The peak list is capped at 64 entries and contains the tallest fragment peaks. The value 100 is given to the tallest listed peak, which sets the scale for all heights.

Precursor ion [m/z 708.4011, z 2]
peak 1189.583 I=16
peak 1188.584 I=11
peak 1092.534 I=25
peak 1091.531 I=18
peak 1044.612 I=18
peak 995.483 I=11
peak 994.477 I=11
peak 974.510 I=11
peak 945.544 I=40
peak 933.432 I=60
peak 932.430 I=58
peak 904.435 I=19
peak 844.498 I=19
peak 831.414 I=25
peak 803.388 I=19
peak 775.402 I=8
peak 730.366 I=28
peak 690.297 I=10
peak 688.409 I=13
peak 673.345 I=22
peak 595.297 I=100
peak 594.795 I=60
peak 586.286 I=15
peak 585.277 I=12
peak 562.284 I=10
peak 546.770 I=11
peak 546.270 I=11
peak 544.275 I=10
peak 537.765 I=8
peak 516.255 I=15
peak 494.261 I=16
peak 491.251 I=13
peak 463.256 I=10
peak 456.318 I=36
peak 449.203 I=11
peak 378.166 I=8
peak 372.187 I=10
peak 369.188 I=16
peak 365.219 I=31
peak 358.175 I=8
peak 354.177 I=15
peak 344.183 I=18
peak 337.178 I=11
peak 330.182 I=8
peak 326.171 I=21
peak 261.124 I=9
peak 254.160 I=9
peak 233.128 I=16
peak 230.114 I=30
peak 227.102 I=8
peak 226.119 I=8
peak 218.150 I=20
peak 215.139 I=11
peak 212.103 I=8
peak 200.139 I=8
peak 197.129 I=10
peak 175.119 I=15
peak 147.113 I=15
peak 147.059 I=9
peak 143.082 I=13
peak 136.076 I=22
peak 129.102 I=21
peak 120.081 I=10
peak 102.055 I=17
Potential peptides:
1. AATQVTGVTMPLVK	firm
Calculated monoisotopic mass: 1414.7854 Da
Precursor error: +1.6 ppm
Cleavages seen: 7 of 13
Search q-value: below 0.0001
From protein: 60S ribosomal protein L13 (Esi_0084_0036, D7G7K6)
Taxon: Ectocarpus siliculosus
Fragment matches:
m/z 147.11: y1
m/z 456.32: y4
m/z 688.41: y6
m/z 844.50: y8
m/z 945.54: y9
m/z 1044.61: y10
m/z 143.08: b2
m/z 372.19: b4
m/z 129.10: y1-H2O
m/z 226.12: b3-H2O
m/z 354.18: b4-H2O

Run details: Organism of origin: Ectocarpus siliculosus. The peptides come from proteins digested with trypsin. Fragment spectra were generated by HCD and measured on Q Exactive HF-X.